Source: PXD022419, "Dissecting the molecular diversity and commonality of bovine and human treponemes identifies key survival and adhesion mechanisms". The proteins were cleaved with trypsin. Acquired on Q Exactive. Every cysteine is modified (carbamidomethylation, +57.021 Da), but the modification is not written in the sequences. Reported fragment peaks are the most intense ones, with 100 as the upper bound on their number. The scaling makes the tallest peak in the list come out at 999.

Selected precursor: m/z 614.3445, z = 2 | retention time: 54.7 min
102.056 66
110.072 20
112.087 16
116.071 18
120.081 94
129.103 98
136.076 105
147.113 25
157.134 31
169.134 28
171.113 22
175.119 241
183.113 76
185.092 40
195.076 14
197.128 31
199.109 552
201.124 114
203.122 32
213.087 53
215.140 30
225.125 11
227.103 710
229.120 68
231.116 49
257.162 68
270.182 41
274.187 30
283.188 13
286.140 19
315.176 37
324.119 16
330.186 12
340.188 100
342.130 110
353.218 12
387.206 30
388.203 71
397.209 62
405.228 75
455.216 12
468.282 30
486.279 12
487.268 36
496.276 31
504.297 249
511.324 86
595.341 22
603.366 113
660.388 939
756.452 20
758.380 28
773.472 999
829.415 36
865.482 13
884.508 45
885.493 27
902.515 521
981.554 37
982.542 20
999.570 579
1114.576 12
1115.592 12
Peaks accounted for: 175.119 is y1, 274.187 is y2, 405.228 is y3, 504.297 is y4, 603.366 is y5, 660.388 is y6, 773.472 is y7, 902.515 is y8, 999.570 is y9, 229.120 is b2, 455.216 is b4, 257.162 is y2-NH3, 388.203 is y3-NH3, 487.268 is y4-NH3, 756.452 is y7-NH3, 884.508 is y8-H2O, 885.493 is y8-NH3, 981.554 is y9-H2O, 982.542 is y9-NH3, 201.124 is a2, 171.113 is int LG, 185.092 is int DP-CO, 199.109 is int PE-CO, 203.122 is int VM-CO, 213.087 is int DP, 227.103 is int PE, 231.116 is int VM, 270.182 is int LGV, 324.119 is int DPE-H2O, 330.186 is int VVM, 340.188 is int PEL, 342.130 is int DPE, 387.206 is int GVVM, 397.209 is int PELG, 496.276 is int PELGV, 102.056 is imm. E, 112.087 is imm. R-NH3
Peptide call: IDPELGVVMVR (0.99)
Modifications: none; Mass error: +4.2 ppm; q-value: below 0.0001; Residues whose order the peaks leave open: I1-D2